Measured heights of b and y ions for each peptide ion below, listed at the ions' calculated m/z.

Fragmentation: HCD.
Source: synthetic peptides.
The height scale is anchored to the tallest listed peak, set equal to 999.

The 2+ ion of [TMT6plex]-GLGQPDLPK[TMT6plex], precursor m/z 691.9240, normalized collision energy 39
287.192 240 b1
376.276 270 y1
400.276 200 b2
457.297 270 b3
473.328 999 y2
585.356 579 b4
586.413 410 y3
682.409 10 b5
701.440 30 y4
797.435 579 b6
798.492 360 y5
910.520 140 b7
983.572 40 y7
1096.656 10 y8